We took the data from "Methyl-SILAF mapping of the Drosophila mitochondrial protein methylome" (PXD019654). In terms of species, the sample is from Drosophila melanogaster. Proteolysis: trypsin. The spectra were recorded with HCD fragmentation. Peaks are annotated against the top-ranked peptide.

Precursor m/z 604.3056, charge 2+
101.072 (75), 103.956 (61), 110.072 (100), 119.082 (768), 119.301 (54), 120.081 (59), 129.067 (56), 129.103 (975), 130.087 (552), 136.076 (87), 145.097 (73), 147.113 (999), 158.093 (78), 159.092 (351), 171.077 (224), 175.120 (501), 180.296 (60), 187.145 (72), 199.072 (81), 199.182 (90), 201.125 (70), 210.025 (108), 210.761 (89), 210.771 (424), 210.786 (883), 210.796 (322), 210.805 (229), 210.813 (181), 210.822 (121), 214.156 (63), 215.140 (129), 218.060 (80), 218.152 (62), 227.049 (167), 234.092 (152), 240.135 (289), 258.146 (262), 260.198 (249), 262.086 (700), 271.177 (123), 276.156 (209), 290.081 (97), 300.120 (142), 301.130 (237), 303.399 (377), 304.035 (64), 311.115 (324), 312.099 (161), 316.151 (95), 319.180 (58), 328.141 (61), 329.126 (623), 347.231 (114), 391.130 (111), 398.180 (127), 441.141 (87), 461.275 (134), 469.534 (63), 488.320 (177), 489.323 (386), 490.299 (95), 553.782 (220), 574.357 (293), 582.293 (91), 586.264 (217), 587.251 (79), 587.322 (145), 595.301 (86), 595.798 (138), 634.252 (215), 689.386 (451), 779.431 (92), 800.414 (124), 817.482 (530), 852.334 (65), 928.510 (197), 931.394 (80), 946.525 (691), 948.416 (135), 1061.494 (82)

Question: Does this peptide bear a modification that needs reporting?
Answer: Yes, carbamidomethylation on C2.

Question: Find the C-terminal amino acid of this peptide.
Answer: Lysine, written K.

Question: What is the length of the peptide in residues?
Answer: 10 residues in total.

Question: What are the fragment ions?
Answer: 129.103 y1-18; 130.087 y1-17; 147.113 y1; 234.092 a2; 260.198 y2; 262.086 b2; 347.231 y3; 391.130 b3; 461.275 y4; 553.782 y9^2+; 574.357 y5; 595.301 precursor-18^2+; 595.798 precursor-17^2+; 634.252 b5; 689.386 y6; 817.482 y7; 928.510 y8-18; 931.394 b8-17; 946.525 y8; 948.416 b8; 1061.494 b9

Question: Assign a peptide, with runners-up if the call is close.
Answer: TC(cam)EKDLNSLK, probability 99%

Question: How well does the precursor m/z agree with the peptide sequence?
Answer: Since the calculated m/z is 604.3030, the error works out to +4.3 ppm.

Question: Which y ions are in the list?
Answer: y1, y2, y3, y4, y5, y6, y7, y8 and y9.